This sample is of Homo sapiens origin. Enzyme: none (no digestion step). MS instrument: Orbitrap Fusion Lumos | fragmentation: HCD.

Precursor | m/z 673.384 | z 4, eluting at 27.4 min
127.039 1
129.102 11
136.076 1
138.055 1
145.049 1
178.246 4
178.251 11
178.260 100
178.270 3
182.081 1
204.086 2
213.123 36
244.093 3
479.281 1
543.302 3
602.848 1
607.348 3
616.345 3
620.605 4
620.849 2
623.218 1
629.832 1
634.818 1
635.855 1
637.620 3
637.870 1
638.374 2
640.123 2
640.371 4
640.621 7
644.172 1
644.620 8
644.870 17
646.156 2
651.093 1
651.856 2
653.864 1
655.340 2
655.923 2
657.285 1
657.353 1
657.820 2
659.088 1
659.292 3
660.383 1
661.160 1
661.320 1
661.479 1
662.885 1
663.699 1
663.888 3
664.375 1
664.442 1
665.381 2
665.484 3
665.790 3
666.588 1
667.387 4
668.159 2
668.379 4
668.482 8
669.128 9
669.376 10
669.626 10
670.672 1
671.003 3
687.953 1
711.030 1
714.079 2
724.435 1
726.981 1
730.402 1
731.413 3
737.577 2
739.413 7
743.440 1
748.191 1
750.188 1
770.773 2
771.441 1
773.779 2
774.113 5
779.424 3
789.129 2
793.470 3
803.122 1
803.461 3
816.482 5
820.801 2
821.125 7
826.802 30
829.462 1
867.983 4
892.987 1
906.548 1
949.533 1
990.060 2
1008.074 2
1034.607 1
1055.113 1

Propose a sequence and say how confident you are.
DQKKKEAKEKGTWVQLKRQPAPP
Confidence in the match: 0.99

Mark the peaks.
213.12 [y2]; 244.09 [b2]; 543.30 [b9^2+]; 607.35 [b10^2+]; 635.86 [b11^2+]; 660.38 [y11^2+]; 665.38 [y6]; 669.13 [precursor-NH3^4+]; 669.38 [precursor-NH3^4+ iso1]; 669.63 [precursor-NH3^4+ iso2]; 730.40 [y13-H2O^2+]; 739.41 [y13^2+]; 770.77 [b19^3+]; 773.78 [y20^3+]; 779.42 [b13^2+]; 793.47 [y7]; 803.12 [b20^3+]; 803.46 [y14^2+]; 816.48 [y21^3+]; 826.80 [b21^3+]; 867.98 [y15^2+]; 892.99 [b15^2+]; 906.55 [y8]; 949.53 [b16^2+]; 1034.61 [y9]

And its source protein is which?
Large ribosomal subunit protein eL21 (RPL21, P46778), residues 113 to 135.

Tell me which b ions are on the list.
b2, b9, b10, b11, b13, b15, b16, b19, b20 and b21.

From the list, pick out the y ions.
y2, y6, y7, y8, y9, y11, y13, y14, y15, y20 and y21.

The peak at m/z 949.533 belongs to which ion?
The signal at m/z 949.533 is annotated b16^2+: the first 16 residues (DQKKKEAKEKGTWVQL), charge 2+.